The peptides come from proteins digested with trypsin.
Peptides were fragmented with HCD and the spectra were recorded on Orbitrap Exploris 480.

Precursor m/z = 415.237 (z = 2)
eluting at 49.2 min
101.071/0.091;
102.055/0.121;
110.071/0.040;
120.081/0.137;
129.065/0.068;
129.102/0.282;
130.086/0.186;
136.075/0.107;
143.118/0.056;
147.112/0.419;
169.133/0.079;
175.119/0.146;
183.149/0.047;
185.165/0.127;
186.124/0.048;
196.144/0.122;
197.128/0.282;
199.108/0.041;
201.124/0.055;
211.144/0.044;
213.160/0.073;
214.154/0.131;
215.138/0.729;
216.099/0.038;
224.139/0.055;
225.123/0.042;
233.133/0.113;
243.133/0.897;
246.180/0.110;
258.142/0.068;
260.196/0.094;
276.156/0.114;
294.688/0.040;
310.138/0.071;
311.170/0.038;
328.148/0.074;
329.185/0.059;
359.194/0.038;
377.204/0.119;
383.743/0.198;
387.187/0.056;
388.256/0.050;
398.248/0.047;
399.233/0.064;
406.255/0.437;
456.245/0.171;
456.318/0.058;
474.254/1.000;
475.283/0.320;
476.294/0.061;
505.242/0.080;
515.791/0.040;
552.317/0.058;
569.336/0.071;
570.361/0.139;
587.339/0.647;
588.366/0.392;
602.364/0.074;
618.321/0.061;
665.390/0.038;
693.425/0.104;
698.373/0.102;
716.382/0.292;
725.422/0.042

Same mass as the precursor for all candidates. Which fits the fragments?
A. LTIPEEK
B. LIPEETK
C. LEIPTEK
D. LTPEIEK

LEIPTEK, option C.

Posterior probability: 99%
Peak assignments: 147.112: y1, 276.156: y2, 377.204: y3, 474.254: y4, 587.339: y5, 716.382: y6, 243.133: b2, 129.102: y1-H2O, 130.086: y1-NH3, 258.142: y2-H2O, 359.194: y3-H2O, 456.245: y4-H2O, 698.373: y6-H2O, 225.123: b2-H2O, 215.138: a2, 183.149: int. IP-CO, 199.108: int. PT, 211.144: int. IP, 310.138: int. PTE-H2O, 328.148: int. PTE, 102.055: immonium E